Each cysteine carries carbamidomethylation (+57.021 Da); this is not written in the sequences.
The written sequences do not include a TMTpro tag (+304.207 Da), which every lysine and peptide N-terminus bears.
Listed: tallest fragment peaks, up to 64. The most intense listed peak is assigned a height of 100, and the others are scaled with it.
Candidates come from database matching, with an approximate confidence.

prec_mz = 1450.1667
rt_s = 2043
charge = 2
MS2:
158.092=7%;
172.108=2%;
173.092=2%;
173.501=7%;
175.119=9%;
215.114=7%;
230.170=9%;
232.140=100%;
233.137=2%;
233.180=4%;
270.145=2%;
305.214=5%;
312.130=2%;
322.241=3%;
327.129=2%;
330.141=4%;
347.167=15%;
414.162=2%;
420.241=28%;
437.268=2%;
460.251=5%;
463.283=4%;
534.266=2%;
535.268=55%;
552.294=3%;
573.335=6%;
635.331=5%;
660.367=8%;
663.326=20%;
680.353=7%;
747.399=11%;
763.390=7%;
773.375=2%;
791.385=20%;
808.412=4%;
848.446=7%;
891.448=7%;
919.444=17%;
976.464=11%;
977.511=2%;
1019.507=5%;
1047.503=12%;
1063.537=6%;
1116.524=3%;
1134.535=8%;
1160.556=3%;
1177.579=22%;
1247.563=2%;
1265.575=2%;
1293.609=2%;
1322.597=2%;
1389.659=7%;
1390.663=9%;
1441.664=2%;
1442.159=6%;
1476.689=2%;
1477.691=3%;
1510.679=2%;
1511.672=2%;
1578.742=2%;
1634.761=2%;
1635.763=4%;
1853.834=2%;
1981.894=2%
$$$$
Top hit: DDQQQGASMGTSPDNSQTSSLIDGR
P(correct): 99%
Not ruled out: none in contention
PTMs: only the fixed ones | Chemical formula: C108[13C]7H188N34[15N]2O49S | Precursor mass error: -1.2 ppm | Bond coverage: 22 of 24 | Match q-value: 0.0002 | Protein match: Long-chain-fatty-acid--CoA ligase ACSBG1 (Acsbg1, Q924N5) | Protein positions: 23-47 | Observed mass: 2898.319 Da | Order not fixed by the main ion series: P13-D14, S16-Q17
Assignments: 175.119: y1, 232.140: y2, 347.167: y3, 460.251: y4, 573.335: y5, 660.367: y6, 747.399: y7, 848.446: y8, 1063.537: y10, 1177.579: y11, 1389.659: y13, 1476.689: y14, 1634.761: y16, 420.241: b1, 535.268: b2, 663.326: b3, 791.385: b4, 919.444: b5, 976.464: b6, 1047.503: b7, 1134.535: b8, 1265.575: b9, 1322.597: b10, 1510.679: b12, 158.092: y1-NH3, 215.114: y2-NH3, 330.141: y3-NH3, 1160.556: y11-NH3, 773.375: b4-H2O, 1116.524: b8-H2O, 1247.563: b9-H2O, 635.331: a3, 763.390: a4, 891.448: a5, 1019.507: a7, 1441.664: prec-NH3^2, 327.129: int(PDN), 414.162: int(SPDN), 305.214: whole tag, 1390.663: y13 M+1, 1442.159: prec-NH3^2 M+1, 1477.691: y14 M+1, 1511.672: b12 M+1

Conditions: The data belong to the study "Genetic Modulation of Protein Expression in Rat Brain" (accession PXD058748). Sample origin: Rattus norvegicus. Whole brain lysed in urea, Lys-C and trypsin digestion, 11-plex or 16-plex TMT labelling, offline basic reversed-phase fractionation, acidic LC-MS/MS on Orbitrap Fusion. Sample conditions: material: whole brain. The protein sample was treated with trypsin for digestion. Peptides were fragmented with HCD and the spectra were recorded on Orbitrap Fusion.